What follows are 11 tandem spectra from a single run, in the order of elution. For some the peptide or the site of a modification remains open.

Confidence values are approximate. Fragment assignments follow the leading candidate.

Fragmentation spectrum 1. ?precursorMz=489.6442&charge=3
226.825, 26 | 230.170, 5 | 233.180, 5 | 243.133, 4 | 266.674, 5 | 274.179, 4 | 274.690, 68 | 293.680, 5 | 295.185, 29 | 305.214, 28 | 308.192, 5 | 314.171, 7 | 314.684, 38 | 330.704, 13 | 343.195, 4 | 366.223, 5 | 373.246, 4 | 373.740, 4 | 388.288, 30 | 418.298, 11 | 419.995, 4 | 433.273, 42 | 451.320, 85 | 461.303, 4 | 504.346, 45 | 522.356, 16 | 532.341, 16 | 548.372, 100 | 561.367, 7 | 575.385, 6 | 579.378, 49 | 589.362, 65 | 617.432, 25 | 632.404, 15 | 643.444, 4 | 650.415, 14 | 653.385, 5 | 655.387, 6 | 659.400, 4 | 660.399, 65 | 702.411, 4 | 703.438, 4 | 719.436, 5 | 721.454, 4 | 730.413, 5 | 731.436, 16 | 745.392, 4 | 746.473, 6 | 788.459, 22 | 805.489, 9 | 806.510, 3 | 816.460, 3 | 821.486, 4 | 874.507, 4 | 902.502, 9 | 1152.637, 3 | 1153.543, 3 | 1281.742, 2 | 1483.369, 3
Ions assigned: [(451.320, "y1"), (522.356, "y2"), (579.378, "y3"), (650.415, "y4"), (721.454, "y5"), (504.346, "b2"), (617.432, "b3"), (746.473, "b4"), (373.740, "b4(2+)"), (561.367, "y3-H2O"), (632.404, "y4-H2O"), (314.171, "int(ALE)"), (305.214, "tag ion")]
Call: K(tmtpro)ALEAAGAK(tmtpro)
How sure: strong

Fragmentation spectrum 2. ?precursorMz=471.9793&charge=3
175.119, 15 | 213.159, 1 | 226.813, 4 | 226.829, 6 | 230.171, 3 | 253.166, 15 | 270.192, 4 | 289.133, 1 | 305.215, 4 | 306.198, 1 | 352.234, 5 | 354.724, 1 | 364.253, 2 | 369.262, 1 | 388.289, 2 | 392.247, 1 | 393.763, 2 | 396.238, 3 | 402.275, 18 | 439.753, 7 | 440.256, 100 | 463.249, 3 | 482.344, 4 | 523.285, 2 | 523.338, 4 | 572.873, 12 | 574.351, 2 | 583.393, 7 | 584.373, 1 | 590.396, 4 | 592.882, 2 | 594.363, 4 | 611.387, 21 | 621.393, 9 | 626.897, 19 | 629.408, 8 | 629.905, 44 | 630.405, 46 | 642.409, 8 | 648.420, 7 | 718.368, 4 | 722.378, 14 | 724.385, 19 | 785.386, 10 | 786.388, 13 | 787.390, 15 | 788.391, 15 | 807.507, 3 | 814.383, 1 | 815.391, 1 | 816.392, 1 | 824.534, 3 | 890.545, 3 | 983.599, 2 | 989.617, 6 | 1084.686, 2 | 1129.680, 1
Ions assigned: [(175.119, "y1"), (402.275, "y4(2+)"), (523.338, "y6(2+)"), (572.873, "y7(2+)"), (270.192, "b2"), (369.262, "b3"), (482.344, "b4"), (611.387, "b5"), (306.198, "b5(2+)"), (354.724, "b6(2+)"), (807.507, "b7"), (590.396, "y2-NH3"), (393.763, "y4-NH3(2+)"), (642.409, "y8-NH3(2+)"), (253.166, "b2-NH3"), (352.234, "b3-NH3"), (594.363, "b5-NH3"), (583.393, "a5"), (305.215, "tag ion")]
Call: IRVIEPVK(tmtpro)R
How sure: very strong

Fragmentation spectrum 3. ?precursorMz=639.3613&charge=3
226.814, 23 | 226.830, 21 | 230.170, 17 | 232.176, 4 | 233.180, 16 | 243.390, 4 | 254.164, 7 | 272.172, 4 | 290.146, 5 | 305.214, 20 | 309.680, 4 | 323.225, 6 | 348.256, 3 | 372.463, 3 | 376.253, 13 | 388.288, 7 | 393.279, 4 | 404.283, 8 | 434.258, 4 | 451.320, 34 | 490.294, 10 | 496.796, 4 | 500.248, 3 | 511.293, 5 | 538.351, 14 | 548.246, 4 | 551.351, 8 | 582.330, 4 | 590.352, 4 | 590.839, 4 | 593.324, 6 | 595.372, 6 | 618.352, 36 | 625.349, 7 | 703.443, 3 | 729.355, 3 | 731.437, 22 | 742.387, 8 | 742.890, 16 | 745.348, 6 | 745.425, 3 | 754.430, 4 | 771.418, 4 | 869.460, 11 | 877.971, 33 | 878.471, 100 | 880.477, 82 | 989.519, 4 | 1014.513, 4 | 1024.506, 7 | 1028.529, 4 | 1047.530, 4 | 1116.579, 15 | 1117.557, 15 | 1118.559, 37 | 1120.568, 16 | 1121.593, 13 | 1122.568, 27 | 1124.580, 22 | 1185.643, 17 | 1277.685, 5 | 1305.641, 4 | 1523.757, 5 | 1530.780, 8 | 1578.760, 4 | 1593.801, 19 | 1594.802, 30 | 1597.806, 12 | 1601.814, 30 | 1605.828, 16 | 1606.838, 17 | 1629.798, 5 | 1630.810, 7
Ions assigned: [(451.320, "y1"), (538.351, "y2"), (989.519, "y7"), (1185.643, "y9"), (593.324, "y9(2+)"), (376.253, "b1"), (490.294, "b2"), (618.352, "b3"), (731.437, "b4"), (1277.685, "b10"), (348.256, "a1"), (590.352, "a3"), (703.443, "a4"), (305.214, "tag ion")]
Call: (tmtpro)-ANQLPVAAADTSK(tmtpro) with a sodium ion in place of a proton (+21.982 Da); the site is not settled
How sure: strong

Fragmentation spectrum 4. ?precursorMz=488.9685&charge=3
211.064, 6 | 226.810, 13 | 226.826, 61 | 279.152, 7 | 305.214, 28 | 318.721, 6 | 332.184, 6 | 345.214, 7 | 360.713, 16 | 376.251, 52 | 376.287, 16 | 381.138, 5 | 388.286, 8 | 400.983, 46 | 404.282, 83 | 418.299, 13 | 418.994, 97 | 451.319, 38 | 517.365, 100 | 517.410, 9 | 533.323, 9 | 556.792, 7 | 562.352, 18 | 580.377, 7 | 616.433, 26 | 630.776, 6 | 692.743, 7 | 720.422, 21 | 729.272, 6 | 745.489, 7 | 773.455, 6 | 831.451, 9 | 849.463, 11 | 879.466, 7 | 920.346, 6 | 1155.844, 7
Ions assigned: [(451.319, "y1"), (562.352, "y2"), (720.422, "y4"), (360.713, "y4(2+)"), (849.463, "y5"), (404.282, "b1"), (517.365, "b2"), (616.433, "b3"), (831.451, "y5-H2O"), (376.287, "a1"), (305.214, "tag ion")]
Call: (tmtpro)-VLVEGTE(-h2o)K(tmtpro)
How sure: weak
Next best: (tmtpro)-VLVEGT(-h2o)EK(tmtpro) - weak

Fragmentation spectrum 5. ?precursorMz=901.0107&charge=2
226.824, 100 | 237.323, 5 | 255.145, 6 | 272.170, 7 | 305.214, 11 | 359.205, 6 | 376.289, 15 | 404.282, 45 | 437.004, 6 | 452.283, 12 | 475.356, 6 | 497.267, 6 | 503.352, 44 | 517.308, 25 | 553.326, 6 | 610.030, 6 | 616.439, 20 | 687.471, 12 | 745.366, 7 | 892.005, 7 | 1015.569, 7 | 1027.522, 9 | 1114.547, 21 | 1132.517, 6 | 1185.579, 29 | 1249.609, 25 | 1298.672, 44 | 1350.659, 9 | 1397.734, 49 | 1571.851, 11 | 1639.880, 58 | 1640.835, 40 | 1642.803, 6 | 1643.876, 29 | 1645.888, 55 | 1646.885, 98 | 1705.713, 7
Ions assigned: [(272.170, "y2"), (359.205, "y3"), (1027.522, "y10"), (1114.547, "y11"), (1185.579, "y12"), (1298.672, "y13"), (1397.734, "y14"), (404.282, "b1"), (503.352, "b2"), (616.439, "b3"), (687.471, "b4"), (1015.569, "b8"), (255.145, "y2-NH3"), (376.289, "a1"), (475.356, "a2"), (892.005, "prec-H2O(2+)"), (305.214, "tag ion")]
Call: (tmtpro)-VVLASN(-nh3)GSQVTVSPR
How sure: moderate
Next best: (tmtpro)-VVLASNGSQ(-nh3)VTVSPR - very weak

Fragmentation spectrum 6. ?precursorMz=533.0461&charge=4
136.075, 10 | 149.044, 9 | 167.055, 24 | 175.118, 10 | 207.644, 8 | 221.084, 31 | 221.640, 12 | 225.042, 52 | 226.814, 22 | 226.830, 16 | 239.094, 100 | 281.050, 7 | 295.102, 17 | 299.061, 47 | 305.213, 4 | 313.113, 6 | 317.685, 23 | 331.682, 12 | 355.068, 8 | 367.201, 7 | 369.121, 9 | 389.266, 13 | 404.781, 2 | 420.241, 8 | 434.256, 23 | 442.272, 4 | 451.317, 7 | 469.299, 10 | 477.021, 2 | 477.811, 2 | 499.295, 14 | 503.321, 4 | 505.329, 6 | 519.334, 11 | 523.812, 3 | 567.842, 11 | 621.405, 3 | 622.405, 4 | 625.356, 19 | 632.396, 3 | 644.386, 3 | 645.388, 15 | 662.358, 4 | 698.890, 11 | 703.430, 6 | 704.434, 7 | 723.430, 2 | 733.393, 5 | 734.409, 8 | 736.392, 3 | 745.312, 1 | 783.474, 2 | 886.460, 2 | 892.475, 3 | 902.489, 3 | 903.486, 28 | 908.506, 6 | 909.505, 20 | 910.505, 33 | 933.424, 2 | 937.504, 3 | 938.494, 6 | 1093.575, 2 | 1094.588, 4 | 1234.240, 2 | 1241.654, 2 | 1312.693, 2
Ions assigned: [(175.118, "y1"), (389.266, "y4(2+)"), (503.321, "y6(2+)"), (567.842, "y7(2+)"), (625.356, "y8(2+)"), (698.890, "y9(2+)"), (734.409, "y10(2+)"), (442.272, "b1"), (221.640, "b1(2+)"), (499.295, "b2"), (662.358, "b3"), (331.682, "b3(2+)"), (733.393, "b4"), (367.201, "b4(2+)"), (136.075, "Imm-Y"), (305.213, "tag ion")]
Call: (tmtpro)-HGYAFN(deam)ELDLGK(tmtpro)R
How sure: very strong

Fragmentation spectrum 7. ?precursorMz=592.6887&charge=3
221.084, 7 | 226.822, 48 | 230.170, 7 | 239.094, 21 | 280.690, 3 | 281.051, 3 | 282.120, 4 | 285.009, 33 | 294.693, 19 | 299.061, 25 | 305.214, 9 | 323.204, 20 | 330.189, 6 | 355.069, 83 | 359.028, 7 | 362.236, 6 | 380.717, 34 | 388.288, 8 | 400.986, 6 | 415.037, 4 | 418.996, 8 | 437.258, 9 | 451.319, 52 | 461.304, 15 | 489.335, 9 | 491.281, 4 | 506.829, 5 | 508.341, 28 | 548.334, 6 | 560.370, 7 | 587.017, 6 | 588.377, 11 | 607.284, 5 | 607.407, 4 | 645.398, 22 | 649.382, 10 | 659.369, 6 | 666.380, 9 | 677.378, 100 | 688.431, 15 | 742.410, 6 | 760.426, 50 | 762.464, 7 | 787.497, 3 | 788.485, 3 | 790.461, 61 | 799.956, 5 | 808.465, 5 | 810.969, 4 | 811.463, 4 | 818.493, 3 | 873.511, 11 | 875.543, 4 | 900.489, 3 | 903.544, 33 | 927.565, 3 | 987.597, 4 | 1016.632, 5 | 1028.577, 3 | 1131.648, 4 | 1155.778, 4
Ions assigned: [(451.319, "y1"), (588.377, "y2"), (294.693, "y2(2+)"), (645.398, "y3"), (323.204, "y3(2+)"), (760.426, "y4"), (380.717, "y4(2+)"), (873.511, "y5"), (437.258, "y5(2+)"), (362.236, "b1"), (461.304, "b2"), (548.334, "b3"), (677.378, "b4"), (790.461, "b5"), (903.544, "b6"), (1016.632, "b7"), (1131.648, "b8"), (659.369, "b4-H2O"), (649.382, "a4"), (762.464, "a5"), (587.017, "prec-NH3(3+)"), (305.214, "tag ion")]
Call: (tmtpro)-GVSEILIN(deam)GHK(tmtpro)
How sure: very strong

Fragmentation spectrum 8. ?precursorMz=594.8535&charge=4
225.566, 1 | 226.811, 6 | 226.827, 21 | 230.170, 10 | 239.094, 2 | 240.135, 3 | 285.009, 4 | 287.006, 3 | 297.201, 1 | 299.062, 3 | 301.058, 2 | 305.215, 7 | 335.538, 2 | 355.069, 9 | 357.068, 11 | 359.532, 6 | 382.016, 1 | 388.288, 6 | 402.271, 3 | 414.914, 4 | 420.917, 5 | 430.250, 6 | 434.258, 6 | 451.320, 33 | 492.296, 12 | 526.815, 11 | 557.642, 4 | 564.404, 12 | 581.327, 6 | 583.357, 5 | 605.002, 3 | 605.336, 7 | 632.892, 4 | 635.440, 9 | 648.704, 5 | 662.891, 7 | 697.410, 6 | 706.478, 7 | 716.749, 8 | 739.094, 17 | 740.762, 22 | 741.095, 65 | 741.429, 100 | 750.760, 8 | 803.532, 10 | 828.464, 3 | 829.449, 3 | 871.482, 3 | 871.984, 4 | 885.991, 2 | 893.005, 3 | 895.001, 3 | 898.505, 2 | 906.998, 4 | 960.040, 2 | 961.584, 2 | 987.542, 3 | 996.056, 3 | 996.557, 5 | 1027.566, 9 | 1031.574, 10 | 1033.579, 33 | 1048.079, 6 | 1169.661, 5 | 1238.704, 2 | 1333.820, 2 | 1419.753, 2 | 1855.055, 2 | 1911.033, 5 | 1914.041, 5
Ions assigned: none made
Call: none found

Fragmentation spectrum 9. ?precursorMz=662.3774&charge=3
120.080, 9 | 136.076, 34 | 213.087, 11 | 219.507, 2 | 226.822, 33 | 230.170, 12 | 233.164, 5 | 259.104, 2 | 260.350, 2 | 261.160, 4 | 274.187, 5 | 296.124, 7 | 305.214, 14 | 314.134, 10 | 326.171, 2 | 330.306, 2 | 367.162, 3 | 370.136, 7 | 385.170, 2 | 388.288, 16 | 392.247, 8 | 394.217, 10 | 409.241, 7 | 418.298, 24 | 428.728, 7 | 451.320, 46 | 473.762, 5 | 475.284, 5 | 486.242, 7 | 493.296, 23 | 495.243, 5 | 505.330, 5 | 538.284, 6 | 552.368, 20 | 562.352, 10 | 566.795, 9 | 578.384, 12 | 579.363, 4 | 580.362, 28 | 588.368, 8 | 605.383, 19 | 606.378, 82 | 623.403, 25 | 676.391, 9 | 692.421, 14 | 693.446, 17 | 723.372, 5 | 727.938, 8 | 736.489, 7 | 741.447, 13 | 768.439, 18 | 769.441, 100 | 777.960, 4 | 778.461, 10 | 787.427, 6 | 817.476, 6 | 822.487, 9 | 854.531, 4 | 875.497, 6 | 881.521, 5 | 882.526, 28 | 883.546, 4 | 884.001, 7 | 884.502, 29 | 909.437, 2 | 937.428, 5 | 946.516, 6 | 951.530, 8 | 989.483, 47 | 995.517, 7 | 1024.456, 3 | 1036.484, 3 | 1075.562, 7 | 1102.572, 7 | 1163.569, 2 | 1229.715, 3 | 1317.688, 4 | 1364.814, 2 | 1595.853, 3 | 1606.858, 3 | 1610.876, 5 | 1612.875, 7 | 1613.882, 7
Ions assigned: [(451.320, "y1"), (552.368, "y2"), (623.403, "y3"), (736.489, "y4"), (418.298, "b1"), (505.330, "b2"), (787.427, "b5"), (989.483, "b7"), (1102.572, "b8"), (606.378, "y3-NH3"), (370.136, "int(SD(-h2o)GQ)"), (120.080, "Imm-F"), (305.214, "tag ion")]
Call: (tmtpro)-ISD(-h2o)GQSDIFIATK(tmtpro)
How sure: strong

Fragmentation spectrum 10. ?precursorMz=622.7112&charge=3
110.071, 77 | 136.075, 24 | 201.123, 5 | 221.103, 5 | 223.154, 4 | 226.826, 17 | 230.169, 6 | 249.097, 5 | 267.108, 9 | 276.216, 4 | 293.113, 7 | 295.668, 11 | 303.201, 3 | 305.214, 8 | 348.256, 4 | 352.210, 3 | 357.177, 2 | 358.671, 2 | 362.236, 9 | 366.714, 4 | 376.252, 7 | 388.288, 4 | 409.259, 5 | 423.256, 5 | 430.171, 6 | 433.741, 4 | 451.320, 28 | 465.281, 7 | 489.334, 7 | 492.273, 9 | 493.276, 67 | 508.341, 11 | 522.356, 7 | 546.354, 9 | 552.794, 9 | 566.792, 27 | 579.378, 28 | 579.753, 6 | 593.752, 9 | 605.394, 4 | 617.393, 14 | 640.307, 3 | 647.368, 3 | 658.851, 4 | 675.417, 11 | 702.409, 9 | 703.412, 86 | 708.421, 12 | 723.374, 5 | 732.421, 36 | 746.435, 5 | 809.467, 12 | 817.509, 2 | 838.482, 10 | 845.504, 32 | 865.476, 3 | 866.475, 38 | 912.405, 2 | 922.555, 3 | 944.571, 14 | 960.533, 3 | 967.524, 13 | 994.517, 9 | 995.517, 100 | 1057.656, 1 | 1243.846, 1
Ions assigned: [(451.320, "y1"), (522.356, "y2"), (579.378, "y3"), (708.421, "y4"), (809.467, "y5"), (922.555, "y6"), (376.252, "b1"), (489.334, "b2"), (546.354, "b3"), (617.393, "b4"), (732.421, "b5"), (845.504, "b6"), (944.571, "b7"), (1057.656, "b8"), (348.256, "a1"), (817.509, "a6"), (357.177, "int(LGAN(deam))"), (305.214, "tag ion")]
Call: (tmtpro)-ALGAN(deam)LVLTEGAK(tmtpro)
How sure: very strong

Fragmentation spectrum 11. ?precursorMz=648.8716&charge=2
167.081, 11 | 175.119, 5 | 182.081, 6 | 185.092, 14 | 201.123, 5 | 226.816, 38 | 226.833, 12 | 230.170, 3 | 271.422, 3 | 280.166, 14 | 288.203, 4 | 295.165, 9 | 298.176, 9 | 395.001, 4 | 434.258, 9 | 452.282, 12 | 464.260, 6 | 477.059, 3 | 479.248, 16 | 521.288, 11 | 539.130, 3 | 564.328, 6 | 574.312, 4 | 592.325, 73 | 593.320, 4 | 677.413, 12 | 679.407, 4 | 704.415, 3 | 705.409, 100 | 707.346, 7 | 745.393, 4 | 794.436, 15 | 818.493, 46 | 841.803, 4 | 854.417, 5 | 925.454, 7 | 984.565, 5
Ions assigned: [(182.081, "y1"), (295.165, "y2"), (479.248, "y4"), (434.258, "b1"), (521.288, "b2"), (592.325, "b3"), (705.409, "b4"), (818.493, "b5"), (574.312, "b3-H2O"), (984.565, "b7-H2O"), (564.328, "a3"), (677.413, "a4"), (167.081, "int(PS-H2O)"), (185.092, "int(PS)"), (201.123, "int(SL)"), (280.166, "int(IPS-H2O)"), (298.176, "int(IPS)")]
Call: (tmtpro)-ESAIIPSLY
How sure: very strong

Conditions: Digestion protease: trypsin. Note that the instrument was Orbitrap Fusion Lumos.